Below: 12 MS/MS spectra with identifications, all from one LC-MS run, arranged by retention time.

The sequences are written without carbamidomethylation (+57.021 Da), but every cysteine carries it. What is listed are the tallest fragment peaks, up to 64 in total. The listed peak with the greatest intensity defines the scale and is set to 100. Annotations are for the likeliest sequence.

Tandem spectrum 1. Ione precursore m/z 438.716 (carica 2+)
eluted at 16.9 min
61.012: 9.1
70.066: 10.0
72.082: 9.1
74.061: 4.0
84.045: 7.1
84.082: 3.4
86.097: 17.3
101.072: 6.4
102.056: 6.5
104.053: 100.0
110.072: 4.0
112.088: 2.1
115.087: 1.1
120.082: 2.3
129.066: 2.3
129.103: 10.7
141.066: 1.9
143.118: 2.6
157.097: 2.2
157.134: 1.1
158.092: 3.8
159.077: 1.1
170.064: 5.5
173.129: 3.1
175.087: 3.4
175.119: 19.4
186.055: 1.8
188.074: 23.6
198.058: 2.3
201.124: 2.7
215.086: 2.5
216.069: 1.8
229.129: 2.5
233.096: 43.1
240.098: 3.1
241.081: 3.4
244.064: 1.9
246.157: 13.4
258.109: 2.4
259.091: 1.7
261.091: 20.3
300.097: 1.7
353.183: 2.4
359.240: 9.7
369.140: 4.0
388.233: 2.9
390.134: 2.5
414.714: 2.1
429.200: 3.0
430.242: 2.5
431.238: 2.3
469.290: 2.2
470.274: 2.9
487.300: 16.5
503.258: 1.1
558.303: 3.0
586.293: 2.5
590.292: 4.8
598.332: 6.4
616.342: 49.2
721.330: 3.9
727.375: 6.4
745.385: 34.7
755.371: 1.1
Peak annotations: y1 +R 175.119 | y2 +A 246.157 | y3 +L 359.240 | y4 +Q 487.300 | y5 +E 616.342 | y6 +E 745.385 | b2 +ME 261.091 | b3 +E 390.134 | y1-NH3 158.092 | y2-NH3 229.129 | y4-H2O 469.290 | y4-NH3 470.274 | y5-H2O 598.332 | y6-H2O 727.375 | a2 233.096 | internal-EQ-H2O 240.098 | internal-EE-H2O 241.081 | internal-EQ 258.109 | internal-EE 259.091 | imm. E-H2O 84.045 | imm. L/I 86.097 | imm. Q 101.072 | imm. E 102.056 | imm. M 104.053 | imm. R-NH3 112.088
Proposed sequence: MEEQLAR [very high, 99%]

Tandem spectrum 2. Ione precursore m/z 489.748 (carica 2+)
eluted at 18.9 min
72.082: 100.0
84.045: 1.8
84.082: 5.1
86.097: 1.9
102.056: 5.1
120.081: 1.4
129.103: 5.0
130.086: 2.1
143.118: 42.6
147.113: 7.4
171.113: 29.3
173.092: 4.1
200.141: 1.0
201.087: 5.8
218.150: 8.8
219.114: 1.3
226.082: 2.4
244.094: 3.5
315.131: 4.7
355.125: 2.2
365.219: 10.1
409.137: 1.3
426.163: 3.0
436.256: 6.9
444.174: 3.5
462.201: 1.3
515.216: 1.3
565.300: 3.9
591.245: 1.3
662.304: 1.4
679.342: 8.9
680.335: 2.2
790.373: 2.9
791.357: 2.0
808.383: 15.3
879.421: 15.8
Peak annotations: y1 +K 147.113 | y2 +A 218.150 | y3 +F 365.219 | y4 +A 436.256 | y5 +E 565.300 | y6 +N 679.342 | y7 +E 808.383 | y8 +A 879.421 | b2 +VA 171.113 | y1-H2O 129.103 | y1-NH3 130.086 | y2-H2O 200.141 | y7-H2O 790.373 | y7-NH3 791.357 | a2 143.118 | internal-AE-CO 173.092 | internal-AE 201.087 | internal-AF 219.114 | internal-EN-H2O 226.082 | internal-EN 244.094 | internal-AEN 315.131 | internal-AENE 444.174 | internal-NEAF 462.201 | imm. V 72.082 | imm. E-H2O 84.045 | imm. K-NH3 84.082 | imm. E 102.056 | imm. F 120.081
Proposed sequence: VAENEAFAK [very high, 99%]

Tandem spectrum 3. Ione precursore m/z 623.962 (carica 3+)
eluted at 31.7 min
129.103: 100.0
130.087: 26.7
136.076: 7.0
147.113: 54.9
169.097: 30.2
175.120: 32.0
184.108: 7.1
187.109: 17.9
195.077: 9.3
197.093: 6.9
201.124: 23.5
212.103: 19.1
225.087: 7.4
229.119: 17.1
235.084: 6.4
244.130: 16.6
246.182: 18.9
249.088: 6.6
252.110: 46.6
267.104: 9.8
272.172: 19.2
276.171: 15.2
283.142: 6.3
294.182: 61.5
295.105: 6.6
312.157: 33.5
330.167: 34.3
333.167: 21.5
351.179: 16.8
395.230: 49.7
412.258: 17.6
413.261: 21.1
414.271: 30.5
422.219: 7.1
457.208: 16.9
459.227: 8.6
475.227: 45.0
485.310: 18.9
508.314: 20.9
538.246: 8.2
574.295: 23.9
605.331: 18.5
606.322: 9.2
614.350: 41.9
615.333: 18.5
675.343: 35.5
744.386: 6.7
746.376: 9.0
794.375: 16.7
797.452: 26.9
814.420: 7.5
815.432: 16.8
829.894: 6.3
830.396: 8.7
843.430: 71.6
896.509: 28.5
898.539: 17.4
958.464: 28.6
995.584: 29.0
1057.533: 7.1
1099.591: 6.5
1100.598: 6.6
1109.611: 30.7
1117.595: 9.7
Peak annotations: y1 +R 175.120 | y4 +GNE 475.227 | y5 +V 574.295 | y6 +T 675.343 | y7 +A 746.376 | y8 +P 843.430 | y8++ 422.219 | y9 +D 958.464 | y10 +V 1057.533 | y14++ 794.375 | y15++ +A 829.894 | b2 +NP 212.103 | b3 +A 283.142 | b2-NH3 195.077 | a2 184.108 | internal-VDP 312.157 | imm. Y 136.076 | y15++ isotope 830.396
Proposed sequence: NPATYEHVDPATVGNER [very high, 99%]

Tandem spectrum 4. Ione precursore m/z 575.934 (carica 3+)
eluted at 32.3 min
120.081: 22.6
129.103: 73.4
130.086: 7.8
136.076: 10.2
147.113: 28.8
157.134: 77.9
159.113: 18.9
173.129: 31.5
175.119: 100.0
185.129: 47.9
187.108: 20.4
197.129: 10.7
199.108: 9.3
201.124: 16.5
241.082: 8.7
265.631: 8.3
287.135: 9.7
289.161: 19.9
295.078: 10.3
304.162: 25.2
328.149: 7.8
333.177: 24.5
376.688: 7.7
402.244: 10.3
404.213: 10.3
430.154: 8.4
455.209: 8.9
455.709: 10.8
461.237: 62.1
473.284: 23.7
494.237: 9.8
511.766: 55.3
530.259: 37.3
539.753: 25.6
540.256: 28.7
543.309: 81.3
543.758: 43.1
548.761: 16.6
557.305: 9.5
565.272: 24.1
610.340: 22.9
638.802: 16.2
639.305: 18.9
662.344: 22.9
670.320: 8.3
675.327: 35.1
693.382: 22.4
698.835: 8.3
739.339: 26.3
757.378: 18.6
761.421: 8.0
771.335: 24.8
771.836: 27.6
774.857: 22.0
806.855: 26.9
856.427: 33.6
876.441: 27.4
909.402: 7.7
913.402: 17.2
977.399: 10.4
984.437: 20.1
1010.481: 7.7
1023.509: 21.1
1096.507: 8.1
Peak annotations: y1 +R 175.119 | y2 +E 304.162 | y4 +PE 530.259 | y4++ 265.631 | y8 977.399 | y14++ 771.335 | y15++ +A 806.855 | b2 +IA 185.129 | y2-NH3 287.135 | y6-CH4SO 670.320 | y8-CH4SO 913.402 | y9-CH4SO 984.437 | y14-CH4SO++ 739.339 | y15-CH4SO++ 774.857 | a2 157.134 | y14++ isotope 771.836
Proposed sequence: IAGALDHAQDGM[Oxidation]PEER [high, 90%]

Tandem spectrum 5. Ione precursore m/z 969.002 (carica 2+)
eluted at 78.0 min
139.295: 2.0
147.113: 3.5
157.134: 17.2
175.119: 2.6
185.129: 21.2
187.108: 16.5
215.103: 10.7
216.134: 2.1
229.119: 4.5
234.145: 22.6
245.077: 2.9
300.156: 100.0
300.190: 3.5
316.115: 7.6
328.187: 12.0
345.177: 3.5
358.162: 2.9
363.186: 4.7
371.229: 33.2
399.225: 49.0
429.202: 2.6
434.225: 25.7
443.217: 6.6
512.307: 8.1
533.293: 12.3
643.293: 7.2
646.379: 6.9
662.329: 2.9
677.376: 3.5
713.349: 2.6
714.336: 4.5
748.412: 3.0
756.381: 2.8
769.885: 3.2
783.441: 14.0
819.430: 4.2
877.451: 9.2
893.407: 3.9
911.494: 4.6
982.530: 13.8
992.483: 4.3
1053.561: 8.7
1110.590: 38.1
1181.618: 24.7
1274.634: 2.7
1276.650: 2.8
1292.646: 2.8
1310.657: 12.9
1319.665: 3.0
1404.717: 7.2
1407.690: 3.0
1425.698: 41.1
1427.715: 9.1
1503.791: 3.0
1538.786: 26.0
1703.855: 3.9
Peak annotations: y1 +K 147.113 | y2 +S 234.145 | y3 +E 363.186 | y4 +A 434.225 | y5 +V 533.293 | y6 +L 646.379 | y7 +H 783.441 | y8 +Q 911.494 | y9 +A 982.530 | y10 +A 1053.561 | y11 +G 1110.590 | y12 +A 1181.618 | y13 +E 1310.657 | y14 +D 1425.698 | y14++ 713.349 | y15 +I 1538.786 | y15++ 769.885 | y16++ +V 819.430 | b2 +AI 185.129 | b3 +D 300.156 | b4 +V 399.225 | b5 +I 512.307 | b7 +DE 756.381 | b14 1404.717 | b15 +V 1503.791 | b17 +AE 1703.855 | y2-H2O 216.134 | y3-H2O 345.177 | y13-H2O 1292.646 | y14-H2O 1407.690 | a2 157.134 | a4 371.229 | internal-DV-CO 187.108 | internal-DV 215.103 | internal-ID 229.119 | internal-DE 245.077 | internal-DEA 316.115 | internal-IDV 328.187 | internal-IDE 358.162 | internal-IDEA 429.202 | internal-DVID 443.217
Proposed sequence: AIDVIDEAGAAQHLVAESK [very high, 99%]

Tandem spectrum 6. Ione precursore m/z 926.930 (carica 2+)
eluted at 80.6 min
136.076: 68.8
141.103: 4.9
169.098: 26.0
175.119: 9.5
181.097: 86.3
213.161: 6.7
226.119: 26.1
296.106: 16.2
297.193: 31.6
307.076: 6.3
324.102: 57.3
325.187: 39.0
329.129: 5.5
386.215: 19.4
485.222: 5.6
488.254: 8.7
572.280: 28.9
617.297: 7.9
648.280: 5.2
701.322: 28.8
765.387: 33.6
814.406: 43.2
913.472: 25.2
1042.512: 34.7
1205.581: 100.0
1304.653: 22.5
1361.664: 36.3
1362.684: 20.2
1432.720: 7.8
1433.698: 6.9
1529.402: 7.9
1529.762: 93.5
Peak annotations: y1 +R 175.119 | y4 +GGP 386.215 | y6 +GE 572.280 | y7 +E 701.322 | y8 +L 814.406 | y9 +V 913.472 | y10 +E 1042.512 | y11 +Y 1205.581 | y12 +V 1304.653 | y13 +G 1361.664 | y14 +A 1432.720 | y15 +P 1529.762 | y15++ 765.387 | b2 +YC 324.102 | b6 648.280 | a2 296.106 | internal-PA-CO 141.103 | internal-PA 169.098 | internal-VL 213.161 | internal-PAG 226.119 | internal-PAGV 325.187 | internal-CPA 329.129 | internal-PAGVY 488.254 | internal-PAGVYE 617.297 | imm. Y 136.076
Proposed sequence: YCPAGVYEVLEGEGGPR [very high, 99%]

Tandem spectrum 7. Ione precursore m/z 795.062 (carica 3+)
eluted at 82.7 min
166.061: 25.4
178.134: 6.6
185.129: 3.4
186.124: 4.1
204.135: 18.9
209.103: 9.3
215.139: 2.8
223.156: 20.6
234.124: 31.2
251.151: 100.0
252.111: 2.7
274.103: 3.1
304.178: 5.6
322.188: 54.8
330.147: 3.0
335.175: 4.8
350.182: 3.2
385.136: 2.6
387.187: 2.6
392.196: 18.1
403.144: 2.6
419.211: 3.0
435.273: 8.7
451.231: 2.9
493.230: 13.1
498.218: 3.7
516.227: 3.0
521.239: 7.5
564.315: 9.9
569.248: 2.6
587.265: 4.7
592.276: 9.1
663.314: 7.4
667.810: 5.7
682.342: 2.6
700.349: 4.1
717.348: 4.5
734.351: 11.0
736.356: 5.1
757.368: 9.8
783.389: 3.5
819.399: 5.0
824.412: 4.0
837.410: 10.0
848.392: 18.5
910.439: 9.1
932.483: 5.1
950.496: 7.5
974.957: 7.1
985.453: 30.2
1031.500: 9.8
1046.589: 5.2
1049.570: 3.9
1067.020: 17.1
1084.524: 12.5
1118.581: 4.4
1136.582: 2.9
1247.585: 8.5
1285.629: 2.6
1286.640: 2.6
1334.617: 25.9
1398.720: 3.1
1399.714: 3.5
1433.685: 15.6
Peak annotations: y2 +GK 204.135 | y3 +M 335.175 | y4 +G 392.196 | y5 +E 521.239 | y6 +A 592.276 | y7 +A 663.314 | y8 +A 734.351 | y9 +N 848.392 | y10 +H 985.453 | y10++ 493.230 | y11 +V 1084.524 | y12 +Y 1247.585 | y13 +S 1334.617 | y13++ 667.810 | y14 +V 1433.685 | y14++ 717.348 | y16++ +TI 824.412 | y18++ +GD 910.439 | y19++ +E 974.957 | y20++ +L 1031.500 | y21++ +A 1067.020 | y22+++ +H 757.368 | b2 +LH 251.151 | b3 +A 322.188 | b4 +L 435.273 | b5 +E 564.315 | b7 +GD 736.356 | b8 +T 837.410 | b8++ 419.211 | b9 +I 950.496 | b10 +V 1049.570 | b13 +SYV 1398.720 | y2-H2O 186.124 | b3-H2O 304.178 | b8-H2O 819.399 | b9-H2O 932.483 | b11-H2O 1118.581 | a2 223.156 | internal-AL 185.129 | internal-HA 209.103 | internal-TI 215.139 | internal-HN 252.111 | internal-GDT 274.103 | internal-GDTI 387.187 | internal-EGDT 403.144 | internal-HALE 451.231 | b13 isotope 1399.714
Proposed sequence: LHALEGDTIVSYVHNAAAEGMGK [very high, 99%]

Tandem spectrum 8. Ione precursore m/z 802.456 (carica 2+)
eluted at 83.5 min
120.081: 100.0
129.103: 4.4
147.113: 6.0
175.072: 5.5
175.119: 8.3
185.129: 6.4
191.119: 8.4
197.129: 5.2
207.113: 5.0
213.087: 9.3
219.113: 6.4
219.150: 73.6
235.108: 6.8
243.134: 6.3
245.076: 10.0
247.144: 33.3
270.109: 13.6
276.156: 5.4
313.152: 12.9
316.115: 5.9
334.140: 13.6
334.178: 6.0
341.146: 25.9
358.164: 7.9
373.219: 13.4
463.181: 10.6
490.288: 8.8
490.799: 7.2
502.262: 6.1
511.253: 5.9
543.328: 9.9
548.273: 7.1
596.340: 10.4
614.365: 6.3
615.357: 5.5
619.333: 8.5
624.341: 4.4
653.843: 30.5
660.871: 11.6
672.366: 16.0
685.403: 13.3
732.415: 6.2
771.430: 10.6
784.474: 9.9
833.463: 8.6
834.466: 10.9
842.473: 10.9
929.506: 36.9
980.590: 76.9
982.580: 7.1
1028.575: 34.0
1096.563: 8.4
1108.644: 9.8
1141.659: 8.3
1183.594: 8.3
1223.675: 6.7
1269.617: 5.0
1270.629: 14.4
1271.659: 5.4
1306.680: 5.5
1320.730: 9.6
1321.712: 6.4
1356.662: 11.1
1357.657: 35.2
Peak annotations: y1 +R 175.119 | y5 543.328 | y6 +A 614.365 | y7 +A 685.403 | y8 +V 784.474 | y10 +PV 980.590 | y10++ 490.799 | y12 +GA 1108.644 | y13 +D 1223.675 | y14 +P 1320.730 | y14++ 660.871 | b7 624.341 | a7 596.340 | internal-PDG 270.109 | internal-PDGA 341.146
Proposed sequence: LGLPDGAPVVAAPIGTR [high, 90%]
Another precursor seems to contribute: VFSSSDFTIETLEK, charge 2, m/z 801.90; its peaks: y1 147.113 | b2 247.144 | y2 276.156 | b3 334.178 | y4 490.288 | y5 619.333 | y6 732.415 | y7 833.463 | y11 1269.617 | y12 1356.662

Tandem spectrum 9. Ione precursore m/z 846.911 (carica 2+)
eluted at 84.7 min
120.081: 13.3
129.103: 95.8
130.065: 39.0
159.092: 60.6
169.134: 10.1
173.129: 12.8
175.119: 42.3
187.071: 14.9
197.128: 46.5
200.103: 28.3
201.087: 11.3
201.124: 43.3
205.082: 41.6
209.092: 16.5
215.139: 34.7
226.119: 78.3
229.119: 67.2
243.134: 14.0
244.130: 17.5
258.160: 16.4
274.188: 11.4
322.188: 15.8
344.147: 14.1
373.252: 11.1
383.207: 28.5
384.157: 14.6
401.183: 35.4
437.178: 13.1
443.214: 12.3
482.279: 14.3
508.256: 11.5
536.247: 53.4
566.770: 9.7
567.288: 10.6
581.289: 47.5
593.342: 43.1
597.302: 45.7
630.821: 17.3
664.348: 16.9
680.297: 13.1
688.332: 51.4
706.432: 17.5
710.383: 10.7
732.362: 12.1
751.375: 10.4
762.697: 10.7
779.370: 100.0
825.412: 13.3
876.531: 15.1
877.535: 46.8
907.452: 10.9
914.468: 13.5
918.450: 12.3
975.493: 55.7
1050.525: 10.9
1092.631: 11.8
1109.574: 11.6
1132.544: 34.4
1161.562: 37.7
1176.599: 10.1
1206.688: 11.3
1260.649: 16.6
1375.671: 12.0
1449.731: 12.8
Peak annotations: y2 +DA 205.082 | y8 914.468 | b2 +DK 244.130 | b6 680.297 | b7 +V 779.370 | b9 +PV 975.493 | b10 +W 1161.562 | b10++ 581.289 | b11 +V 1260.649 | b11++ 630.821 | b12 +D 1375.671 | b12++ 688.332 | y2-H2O 187.071 | b2-H2O 226.119 | a7 751.375 | internal-DLD 344.147 | internal-PVW 383.207 | internal-WVD 401.183 | internal-PSDH 437.178 | internal-VDLD 443.214 | internal-VPVW 482.279 | internal-PSDHV 536.247 | internal-PVWVD 597.302 | internal-PVWVDL 710.383 | imm. W 159.092
Proposed sequence: DKPSDHVPVWVDLDA [very high, 99%]

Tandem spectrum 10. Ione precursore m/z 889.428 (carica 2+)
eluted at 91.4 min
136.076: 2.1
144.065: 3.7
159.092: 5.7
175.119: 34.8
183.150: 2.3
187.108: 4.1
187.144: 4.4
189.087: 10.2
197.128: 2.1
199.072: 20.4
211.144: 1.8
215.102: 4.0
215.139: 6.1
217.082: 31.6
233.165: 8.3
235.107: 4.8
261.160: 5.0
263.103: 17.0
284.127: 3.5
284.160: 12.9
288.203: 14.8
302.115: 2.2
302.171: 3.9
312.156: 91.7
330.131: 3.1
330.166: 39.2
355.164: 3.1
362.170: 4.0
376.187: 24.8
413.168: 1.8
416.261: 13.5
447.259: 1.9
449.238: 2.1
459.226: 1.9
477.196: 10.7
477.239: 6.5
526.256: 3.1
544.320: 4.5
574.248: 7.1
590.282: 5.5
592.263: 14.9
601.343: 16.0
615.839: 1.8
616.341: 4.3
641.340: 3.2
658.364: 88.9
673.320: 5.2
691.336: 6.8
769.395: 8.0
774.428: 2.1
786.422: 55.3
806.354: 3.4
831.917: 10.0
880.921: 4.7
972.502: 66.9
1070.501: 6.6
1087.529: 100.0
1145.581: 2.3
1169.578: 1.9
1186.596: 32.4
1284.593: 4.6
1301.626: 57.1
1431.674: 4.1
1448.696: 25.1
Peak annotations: y1 +R 175.119 | y2 +I 288.203 | y3 +Q 416.261 | y4 +Q 544.320 | y5 +G 601.343 | y6 +G 658.364 | y7 +Q 786.422 | y8 +W 972.502 | y9 +D 1087.529 | y10 +V 1186.596 | y11 +D 1301.626 | y12 +F 1448.696 | y14++ +TL 831.917 | b2 +DT 217.082 | b3 +L 330.166 | b4 +F 477.239 | b5 +D 592.263 | b6 +V 691.336 | b7 +D 806.354 | y6-NH3 641.340 | y7-NH3 769.395 | y9-NH3 1070.501 | y10-NH3 1169.578 | y11-NH3 1284.593 | y12-NH3 1431.674 | b2-H2O 199.072 | b3-H2O 312.156 | b4-H2O 459.226 | b5-H2O 574.248 | b6-H2O 673.320 | a2 189.087 | a3 302.171 | a4 449.238 | parent-NH3++ 880.921 | internal-DV-CO 187.108 | internal-TL-CO 187.144 | internal-TL-H2O 197.128 | internal-DV 215.102 | internal-TL 215.139 | internal-LF-CO 233.165 | internal-FD-CO 235.107 | internal-LF 261.160 | internal-FD 263.103 | internal-DW 302.115 | internal-DVD 330.131 | internal-FDV 362.170 | internal-LFD 376.187 | internal-FDVD 477.196 | imm. W 159.092
Proposed sequence: DTLFDVDWQGGQQIR [high, 85%]; alternatively DTIFDVDWQGGQQIR [very low, 15%]
The sequence fits with Ile and with Leu.

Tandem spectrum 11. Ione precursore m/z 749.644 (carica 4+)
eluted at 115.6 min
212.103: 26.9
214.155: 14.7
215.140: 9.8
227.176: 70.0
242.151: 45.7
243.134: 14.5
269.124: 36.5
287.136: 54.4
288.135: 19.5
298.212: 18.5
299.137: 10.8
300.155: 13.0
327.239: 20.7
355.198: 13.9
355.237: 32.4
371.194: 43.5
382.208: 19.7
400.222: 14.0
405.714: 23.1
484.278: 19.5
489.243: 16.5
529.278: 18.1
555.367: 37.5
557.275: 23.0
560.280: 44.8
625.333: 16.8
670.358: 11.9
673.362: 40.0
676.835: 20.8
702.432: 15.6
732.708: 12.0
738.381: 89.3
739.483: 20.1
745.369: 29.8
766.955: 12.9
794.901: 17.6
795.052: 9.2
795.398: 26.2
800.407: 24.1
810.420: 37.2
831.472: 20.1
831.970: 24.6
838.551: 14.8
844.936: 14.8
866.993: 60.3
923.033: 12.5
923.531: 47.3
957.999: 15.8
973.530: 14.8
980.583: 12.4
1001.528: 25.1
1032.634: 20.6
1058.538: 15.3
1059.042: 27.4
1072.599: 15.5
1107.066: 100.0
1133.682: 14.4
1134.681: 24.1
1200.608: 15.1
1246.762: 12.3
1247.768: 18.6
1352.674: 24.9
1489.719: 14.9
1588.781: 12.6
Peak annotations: y4 489.243 | y5 +A 560.280 | y6 +L 673.362 | y7 +H 810.420 | y7++ 405.714 | y12 1352.674 | y12++ 676.835 | y13 +H 1489.719 | y13++ 745.369 | y14 +V 1588.781 | y14++ 794.901 | y18++ 957.999 | y19++ +S 1001.528 | y20++ +N 1058.538 | y21++ +P 1107.066 | y21+++ 738.381 | y22+++ +W 800.407 | b2 +II 227.176 | b3 +A 298.212 | b4 +G 355.237 | a4 327.239 | internal-PN 212.103 | internal-LE-CO 215.140 | internal-IAG 242.151 | internal-LE 243.134 | internal-PNS 299.137 | internal-GLE 300.155 | internal-AGLE 371.194 | y14++ isotope 795.398 | y20++ isotope 1059.042
Proposed sequence: IIAGLEWPNSGGLVVHGADWLHLAAQDR [very high, 99%]

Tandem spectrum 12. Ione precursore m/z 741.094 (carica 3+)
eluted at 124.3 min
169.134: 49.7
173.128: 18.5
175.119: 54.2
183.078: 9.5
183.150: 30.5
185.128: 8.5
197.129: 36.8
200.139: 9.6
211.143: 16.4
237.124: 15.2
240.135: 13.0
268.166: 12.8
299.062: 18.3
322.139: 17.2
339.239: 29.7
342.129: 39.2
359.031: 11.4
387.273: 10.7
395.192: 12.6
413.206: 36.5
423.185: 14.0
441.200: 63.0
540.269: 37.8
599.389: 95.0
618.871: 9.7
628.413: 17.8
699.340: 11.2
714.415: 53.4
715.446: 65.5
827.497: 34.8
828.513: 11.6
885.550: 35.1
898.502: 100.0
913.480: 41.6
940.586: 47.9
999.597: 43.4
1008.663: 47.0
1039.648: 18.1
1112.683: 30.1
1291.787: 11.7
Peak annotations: y1 +R 175.119 | y3 +IV 387.273 | y5 +LQ 628.413 | y6 +S 715.446 | y8 +GL 885.550 | y9 +N 999.597 | y10 +L 1112.683 | b3 +TYG 322.139 | b10 913.480 | y12-NH3 1291.787 | b8-H2O 699.340 | a2 237.124 | internal-APV 268.166
Proposed sequence: TYGIGGPAPVPVLNGLSLQIVR [high, 90%]

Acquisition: Taxon: Paracoccus denitrificans PD1222. Sample conditions: strain: PD1222; material: cells; time: mid-exponential phase; extract: SDS lysate, tryptic peptides (SP3). Proteins were cut into peptides with trypsin. For these measurements the instrument was Q Exactive.